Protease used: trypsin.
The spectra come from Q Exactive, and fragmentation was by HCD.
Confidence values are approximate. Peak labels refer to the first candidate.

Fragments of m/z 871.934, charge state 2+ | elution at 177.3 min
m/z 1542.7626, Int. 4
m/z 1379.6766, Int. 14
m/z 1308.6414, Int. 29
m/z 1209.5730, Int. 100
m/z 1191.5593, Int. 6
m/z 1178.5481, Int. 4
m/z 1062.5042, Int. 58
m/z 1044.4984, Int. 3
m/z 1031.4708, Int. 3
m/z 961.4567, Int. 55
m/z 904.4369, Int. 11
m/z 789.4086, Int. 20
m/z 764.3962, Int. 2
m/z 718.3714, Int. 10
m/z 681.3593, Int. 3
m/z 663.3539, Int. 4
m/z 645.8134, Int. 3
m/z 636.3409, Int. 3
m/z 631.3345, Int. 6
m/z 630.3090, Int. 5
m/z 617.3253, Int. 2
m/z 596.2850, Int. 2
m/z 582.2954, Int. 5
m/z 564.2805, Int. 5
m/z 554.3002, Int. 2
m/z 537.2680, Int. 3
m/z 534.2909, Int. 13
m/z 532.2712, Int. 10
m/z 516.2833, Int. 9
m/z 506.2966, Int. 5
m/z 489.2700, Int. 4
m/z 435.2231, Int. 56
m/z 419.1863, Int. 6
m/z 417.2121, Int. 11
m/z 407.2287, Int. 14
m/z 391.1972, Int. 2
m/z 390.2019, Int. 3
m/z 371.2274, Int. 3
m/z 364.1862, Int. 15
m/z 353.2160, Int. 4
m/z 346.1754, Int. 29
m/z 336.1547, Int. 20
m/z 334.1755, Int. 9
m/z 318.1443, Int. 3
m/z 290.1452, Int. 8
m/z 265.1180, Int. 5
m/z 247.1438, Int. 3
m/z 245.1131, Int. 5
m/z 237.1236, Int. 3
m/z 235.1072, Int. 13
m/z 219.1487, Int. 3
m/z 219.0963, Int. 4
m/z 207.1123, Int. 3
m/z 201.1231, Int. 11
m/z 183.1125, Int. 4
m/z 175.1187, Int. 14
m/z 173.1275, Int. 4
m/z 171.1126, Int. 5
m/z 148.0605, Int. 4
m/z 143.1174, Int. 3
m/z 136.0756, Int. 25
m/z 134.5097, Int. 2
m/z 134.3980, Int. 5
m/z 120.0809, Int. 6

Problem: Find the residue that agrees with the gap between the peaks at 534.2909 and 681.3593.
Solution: Difference 147.0684, in line with phenylalanine (F) (residue mass 147.0684).

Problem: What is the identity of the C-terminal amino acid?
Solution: R, arginine.

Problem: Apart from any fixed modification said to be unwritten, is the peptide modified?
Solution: Nope.

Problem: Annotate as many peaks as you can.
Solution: 175.1187 y1+, 290.1452 y2+, 631.3345 y5+, 718.3714 y6+, 789.4086 y7+, 904.4369 y8+, 961.4567 y9+, 1062.5042 y10+, 1209.5730 y11+, 1308.6414 y12+, 1379.6766 y13+, 201.1231 b2+, 364.1862 b3+, 435.2231 b4+, 534.2909 b5+, 681.3593 b6+, 1044.4984 y10-H2O+, 1191.5593 y11-H2O+, 596.2850 y11-H2O++, 645.8134 y12-H2O++, 183.1125 b2-H2O+, 346.1754 b3-H2O+, 417.2121 b4-H2O+, 516.2833 b5-H2O+, 663.3539 b6-H2O+, 764.3962 b7-H2O+, 173.1275 a2+, 407.2287 a4+, 506.2966 a5+, 143.1174 internal AV-CO, 171.1126 internal AV, 207.1123 internal YA-CO, 219.1487 internal VF-CO, 235.1072 internal YA, 237.1236 internal TY-CO, 247.1438 internal VF, 265.1180 internal TY, 318.1443 internal TYA-H2O, 334.1755 internal YAV, 336.1547 internal TYA, 120.0809 imm. F, 136.0756 imm. Y

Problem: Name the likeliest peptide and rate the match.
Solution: VTYAVFTGDASILDDR [very high]

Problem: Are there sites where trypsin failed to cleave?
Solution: Zero.